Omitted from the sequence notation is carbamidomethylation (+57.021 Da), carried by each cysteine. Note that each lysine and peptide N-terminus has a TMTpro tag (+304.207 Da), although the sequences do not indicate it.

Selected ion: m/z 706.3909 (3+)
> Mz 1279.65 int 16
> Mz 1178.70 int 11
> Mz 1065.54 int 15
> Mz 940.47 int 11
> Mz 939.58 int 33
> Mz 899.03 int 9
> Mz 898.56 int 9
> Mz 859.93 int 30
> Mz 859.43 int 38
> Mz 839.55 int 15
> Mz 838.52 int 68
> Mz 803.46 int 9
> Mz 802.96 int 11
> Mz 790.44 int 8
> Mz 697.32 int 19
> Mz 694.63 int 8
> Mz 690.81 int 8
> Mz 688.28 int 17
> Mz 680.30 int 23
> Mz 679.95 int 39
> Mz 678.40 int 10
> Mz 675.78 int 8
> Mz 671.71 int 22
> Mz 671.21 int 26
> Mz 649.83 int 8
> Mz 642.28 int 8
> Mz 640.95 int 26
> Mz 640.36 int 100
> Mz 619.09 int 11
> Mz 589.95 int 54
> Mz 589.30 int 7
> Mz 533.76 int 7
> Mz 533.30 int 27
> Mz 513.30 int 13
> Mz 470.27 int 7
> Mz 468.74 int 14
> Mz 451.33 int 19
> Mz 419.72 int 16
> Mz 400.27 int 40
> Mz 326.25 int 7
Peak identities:
- y3 +PQR, 400.27
- y4 +I, 513.30
- y5 +E, 642.28
- y7 +PV, 838.52
- y7++, 419.72
- y8 +T, 939.58
- y8++, 470.27
- b3 +NGI, 589.30
- b7, 1065.54
- b7++, 533.30
- b8 +I, 1178.70
- b8++, 589.95
- b9 +T, 1279.65
- b9++, 640.36
- b12++ +PVE, 802.96
- b13++ +I, 859.43
- b10-H2O++, 679.95
- b14-H2O++, 899.03
- y7 M+1, 839.55
- y8 M+1, 940.47
Proposed peptide: NGIFEAEITPVEIPQR, very high
Calculated mass: 2116.1489 Da | Matched intensity: 65% | Bonds covered: 7 of 15 | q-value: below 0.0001 | Source protein: Probable acetyl-CoA acetyltransferase (KY5_5517, A0A291QGG5) | Location: 197-212 | Neutral mass: 2116.151 Da | Residues the ladder does not order: N1-I3, F4-E7, P10-V11, P14-R16

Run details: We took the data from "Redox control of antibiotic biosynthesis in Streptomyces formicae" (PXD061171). Origin (species): Streptomyces formicae. Conditions of this sample: material: whole-cell biomass; medium: SFM agar; time: 5 days growth. For digestion, trypsin was used. The fragmentation method was CID, and the measurements were made on Orbitrap Eclipse. Fragment tolerance: 0.5 m/z.